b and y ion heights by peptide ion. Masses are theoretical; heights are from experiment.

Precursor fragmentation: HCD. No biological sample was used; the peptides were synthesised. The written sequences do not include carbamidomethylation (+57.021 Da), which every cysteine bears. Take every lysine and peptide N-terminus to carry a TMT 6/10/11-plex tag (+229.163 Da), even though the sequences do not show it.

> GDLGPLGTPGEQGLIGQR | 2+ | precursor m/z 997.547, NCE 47
175.119 [19] <y1>
287.192 [11] <b1>
303.178 [2] <y2>
360.199 [7] <y3>
402.219 [100] <b2>
473.283 [3] <y4>
515.303 [13] <b3>
572.324 [24] <b4>
586.367 [1] <y5>
643.389 [3] <y6>
669.377 [4] <b5>
771.447 [3] <y7>
782.461 [5] <b6>
839.482 [5] <b7>
940.530 [2] <b8>
1054.564 [4] <y10>

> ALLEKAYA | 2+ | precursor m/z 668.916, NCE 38
253.118 [4] <y2>
301.207 [100] <b1>
414.291 [78] <b2>
507.342 [66] <b5²⁺>
527.375 [49] <b3>
542.860 [67] <b6²⁺>
624.392 [36] <b7²⁺>
656.418 [58] <b4>
681.413 [37] <y4>
810.456 [27] <y5>
923.540 [28] <y6>
1036.624 [22] <y7>

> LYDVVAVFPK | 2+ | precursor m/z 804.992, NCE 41
343.254 [31] <b1>
376.276 [25] <y1>
473.328 [98] <y2>
506.318 [12] <b2>
620.397 [27] <y3>
621.345 [100] <b3>
719.465 [8] <y4>
720.413 [42] <b4>
790.502 [10] <y5>
819.481 [38] <b5>
889.571 [6] <y6>
890.518 [49] <b6>
988.639 [3] <y7>
989.587 [19] <b7>
1136.655 [5] <b8>

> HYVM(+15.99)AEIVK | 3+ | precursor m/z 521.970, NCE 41
265.650 [29] <b2²⁺>
315.184 [38] <b3²⁺>
367.229 [97] <b1>
376.276 [93] <y1>
388.702 [74] <b4²⁺>
424.220 [9] <b5²⁺>
475.344 [100] <y2>
530.292 [91] <b2>
588.428 [39] <y3>
629.361 [52] <b3>
717.471 [13] <y4>
776.396 [7] <b4>
788.508 [13] <y5>
847.433 [5] <b5>
976.476 [5] <b6>

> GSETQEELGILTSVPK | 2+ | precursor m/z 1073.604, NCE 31
287.192 [1] <b1>
374.224 [1] <b2>
376.276 [6] <y1>
473.328 [100] <y2>
503.266 [6] <b3>
572.397 [6] <y3>
604.314 [4] <b4>
659.429 [10] <y4>
732.373 [6] <b5>
760.477 [11] <y5>
861.415 [9] <b6>
873.561 [14] <y6>
986.645 [2] <y7>
990.458 [15] <b7>
1043.666 [11] <y8>
1103.542 [17] <b8>
1156.750 [5] <y9>
1160.563 [15] <b9>
1273.647 [21] <b10>
1285.793 [4] <y10>
1386.731 [11] <b11>
1414.835 [2] <y11>
1487.779 [6] <b12>
1574.811 [5] <b13>
1643.942 [2] <y13>
1673.880 [10] <b14>

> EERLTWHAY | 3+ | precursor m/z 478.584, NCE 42
182.081 [100] <y1>
253.118 [15] <y2>
322.682 [52] <b3²⁺>
359.213 [50] <b1>
379.224 [7] <b4²⁺>
390.177 [7] <y3>
429.748 [34] <b5²⁺>
488.255 [36] <b2>
522.787 [17] <b6²⁺>
591.317 [14] <b7²⁺>
644.357 [6] <b3>
858.488 [18] <b5>
1044.568 [8] <b6>

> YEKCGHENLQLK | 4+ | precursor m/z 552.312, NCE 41
376.276 [56] <y1>
393.234 [5] <b1>
411.887 [25] <b6³⁺>
440.271 [12] <b3²⁺>
454.901 [26] <b7³⁺>
489.360 [66] <y2>
492.915 [36] <b8³⁺>
520.286 [26] <b4²⁺>
522.276 [5] <b2>
530.610 [11] <b9³⁺>
548.797 [100] <b5²⁺>
617.326 [39] <b6²⁺>
617.418 [29] <y3>
681.847 [18] <b7²⁺>
730.502 [11] <y4>
738.869 [26] <b8²⁺>
795.411 [4] <b9²⁺>
844.545 [7] <y5>
973.588 [1] <y6>
1096.586 [2] <b5>

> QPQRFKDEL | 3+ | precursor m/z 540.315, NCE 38
120.081 [12] <imm F>
132.102 [3] <y1>
358.229 [100] <b1>
370.224 [15] <b4²⁺>
455.282 [3] <b2>
518.803 [3] <y6²⁺>
583.340 [12] <b3>
631.359 [52] <y8²⁺>
733.429 [42] <y4>
880.498 [9] <y5>

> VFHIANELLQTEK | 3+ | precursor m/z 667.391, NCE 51
307.187 [39] <b3²⁺>
329.239 [52] <b1>
363.729 [8] <b4²⁺>
376.276 [19] <y1>
399.247 [6] <b5²⁺>
456.269 [5] <b6²⁺>
476.307 [100] <b2>
505.318 [10] <y2>
520.790 [2] <b7²⁺>
606.366 [10] <y3>
613.366 [74] <b3>
726.450 [5] <b4>
734.425 [3] <y4>
797.487 [2] <b5>
847.509 [1] <y5>
911.530 [2] <b6>